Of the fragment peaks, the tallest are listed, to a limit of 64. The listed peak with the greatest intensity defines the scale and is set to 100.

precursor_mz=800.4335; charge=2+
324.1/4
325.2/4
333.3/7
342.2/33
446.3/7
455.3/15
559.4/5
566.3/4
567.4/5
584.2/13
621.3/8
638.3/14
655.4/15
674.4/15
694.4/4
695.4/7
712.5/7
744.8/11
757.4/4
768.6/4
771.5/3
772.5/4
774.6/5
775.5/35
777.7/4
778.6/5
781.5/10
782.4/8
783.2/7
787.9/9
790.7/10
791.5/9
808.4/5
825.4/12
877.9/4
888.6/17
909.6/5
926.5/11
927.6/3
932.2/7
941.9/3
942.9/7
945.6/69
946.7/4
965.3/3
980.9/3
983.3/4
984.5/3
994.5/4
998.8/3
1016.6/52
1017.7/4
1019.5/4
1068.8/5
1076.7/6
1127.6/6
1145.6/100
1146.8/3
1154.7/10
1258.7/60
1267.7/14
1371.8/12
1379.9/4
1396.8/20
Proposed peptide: NNLIEAGITDILEGK
Estimated confidence: 99%
Modifications: none
Explained intensity: 78%
Cleavages seen: 12 of 14
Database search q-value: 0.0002
From protein: Peptidase M20 domain-containing protein 2 (CD630_30990, Q184T6)
Organism: Clostridioides difficile
Residues whose order the peaks leave open: G14-K15
Identified fragments:
324.1/4 [unknown]
325.2/4 [b3-NH3]
333.3/7 [y3]
342.2/33 [b3]
446.3/7 [y4]
455.3/15 [b4]
559.4/5 [y5]
566.3/4 [b5-H2O]
567.4/5 [b5-NH3]
584.2/13 [b5]
621.3/8 [unknown]
638.3/14 [b6-NH3]
655.4/15 [b6]
674.4/15 [y6]
694.4/4 [b7-H2O]
695.4/7 [b7-NH3]
712.5/7 [b7]
744.8/11 [unknown]
757.4/4 [y7-H2O]
768.6/4 [unknown]
771.5/3 [unknown]
772.5/4 [unknown]
774.6/5 [unknown]
775.5/35 [y7]
777.7/4 [unknown]
778.6/5 [unknown]
781.5/10 [unknown]
782.4/8 [unknown]
783.2/7 [unknown]
787.9/9 [unknown]
790.7/10 [unknown]
791.5/9 [unknown]
808.4/5 [b8-NH3]
825.4/12 [b8]
877.9/4 [unknown]
888.6/17 [y8]
909.6/5 [b9-NH3]
926.5/11 [b9]
927.6/3 [unknown]
932.2/7 [unknown]
941.9/3 [unknown]
942.9/7 [unknown]
945.6/69 [y9]
946.7/4 [y9 M+1]
965.3/3 [unknown]
980.9/3 [unknown]
983.3/4 [unknown]
984.5/3 [unknown]
994.5/4 [unknown]
998.8/3 [unknown]
1016.6/52 [y10]
1017.7/4 [y10 M+1]
1019.5/4 [unknown]
1068.8/5 [unknown]
1076.7/6 [unknown]
1127.6/6 [y11-H2O]
1145.6/100 [y11]
1146.8/3 [y11 M+1]
1154.7/10 [b11]
1258.7/60 [y12]
1267.7/14 [b12]
1371.8/12 [y13]
1379.9/4 [unknown]
1396.8/20 [b13]

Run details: Sampled organism(s): Clostridioides difficile 630. The study establishes 15N metabolic labeling for relative protein quantification in Clostridioides difficile 630Δerm. Cytosolic proteomes of cells grown in complex medium (BHI) and two minimal media (CDMM, CDCM), harvested in late exponential and early stationary phase in biological triplicates, were spiked with a 15N-labelled heavy standard and compared with label-free quantification (NSAF, LFQ). Conditions of this sample: strain: 630Δerm; material: cells; extract: cytosolic protein fraction; medium: brain heart infusion (BHI) complex medium; time: late exponential phase; internal standard: 15N-labelled cells grown on 15N-CDCM. The digesting enzyme was trypsin. The measurements used LTQ Orbitrap Velos as the mass spectrometer and CID for fragmentation. MS2 resolution: low (0.5 m/z tolerance).